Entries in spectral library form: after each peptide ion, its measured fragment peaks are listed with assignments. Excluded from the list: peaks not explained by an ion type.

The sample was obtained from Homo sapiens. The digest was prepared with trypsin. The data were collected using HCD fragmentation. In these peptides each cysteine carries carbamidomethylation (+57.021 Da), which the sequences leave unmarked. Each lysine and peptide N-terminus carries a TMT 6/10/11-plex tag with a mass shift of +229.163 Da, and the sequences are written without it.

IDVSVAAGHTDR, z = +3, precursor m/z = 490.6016
644.382 100 <b4+>; 458.281 97 <b2+>;
175.119 70 <y1+>; 626.372 55 <b4-H2O+>;
557.350 48 <b3+>; 727.349 47 <y7+>;
110.071 42 <immonium H>; 230.170 41 <cleaved tag>;
656.311 39 <y6+>; 585.274 38 <y5+>;
343.254 25 <b1+>; 391.194 24 <y3+>;
743.451 24 <b5+>; 195.088 18 <internal GH>;
264.630 17 <y4++>; 814.489 15 <b6+>;
528.252 13 <y4+>; 715.458 12 <a5+>;
315.259 12 <a1+>; 158.092 12 <y1-NH3+>;
616.387 12 <a4+>; 725.442 10 <b5-H2O+>;
529.354 10 <a3+>; 293.141 9 <y5++>;
328.659 9 <y6++>; 255.625 8 <y4-H2O++>;
112.087 8 <immonium R-NH3>; 826.420 8 <y8+>;
143.118 8 <internal VA-CO>; 284.136 7 <y5-H2O++>;
266.125 6 <internal AGH>; 290.147 6 <y2+>;
337.162 6 <internal AAGH>; 167.093 6 <internal GH-CO>;
638.300 5 <y6-H2O+>; 239.114 5 <internal HT>;
364.179 5 <y7++>; 171.113 4 <internal VA>;
511.226 3 <y4-NH3+>; 354.142 3 <internal HTD>;
296.136 3 <internal GHT>
Assignment confidence: very high

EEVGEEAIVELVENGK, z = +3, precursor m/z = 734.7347
973.468 100 <b7+>; 676.383 43 <y4+>;
902.430 42 <b6+>; 1086.552 35 <b8+>;
547.341 30 <y3+>; 433.297 27 <y2+>;
773.388 25 <b5+>; 775.451 24 <y5+>;
230.170 18 <cleaved tag>; 587.324 16 <b3+>;
229.118 14 <internal EV>; 376.276 12 <y1+>;
1314.662 11 <b10+>; 644.345 11 <b4+>;
888.534 9 <y6+>; 658.373 8 <y4-H2O+>;
659.356 7 <y4-NH3+>; 1017.578 7 <y7+>;
1185.620 7 <b9+>; 488.256 7 <b2+>;
185.165 6 <internal IV-CO>; 187.071 5 <internal GE>;
213.160 5 <internal IV>; 342.202 5 <internal IVE>;
201.123 5 <internal EV-CO>; 945.474 4 <a7+>;
1116.647 4 <y8+>; 874.435 4 <a6+>;
530.313 3 <y3-NH3+>; 758.424 3 <y5-NH3+>;
243.134 3 <internal EL>; 215.139 3 <internal EL-CO>;
1058.557 3 <a8+>; 316.114 3 <internal GEE>;
259.092 3 <internal EE>; 955.457 3 <b7-H2O+>;
745.393 3 <a5+>; 1000.554 2 <y7-NH3+>;
359.213 2 <b1+>; 871.510 2 <y6-NH3+>;
298.103 2 <internal GEE-H2O>; 1068.541 2 <b8-H2O+>;
999.562 2 <y7-H2O+>; 201.087 1 <internal EA>
Assignment confidence: very high

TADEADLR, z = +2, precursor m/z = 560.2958
288.203 100 <y2+>; 832.388 48 <b6+>;
175.119 45 <y1+>; 230.170 29 <cleaved tag>;
517.282 17 <b3+>; 158.092 13 <y1-NH3+>;
646.324 13 <b4+>; 603.310 11 <y5+>;
271.177 7 <y2-NH3+>; 331.217 6 <b1+>;
717.362 6 <b5+>; 112.087 5 <immonium R-NH3>;
402.256 4 <b2+>; 303.223 4 <a1+>;
618.329 3 <a4+>; 316.114 3 <internal ADE>;
814.378 3 <b6-H2O+>; 551.289 2 <prec-H2O++>;
474.268 2 <y4+>; 689.363 2 <a5+>
Assignment confidence: very high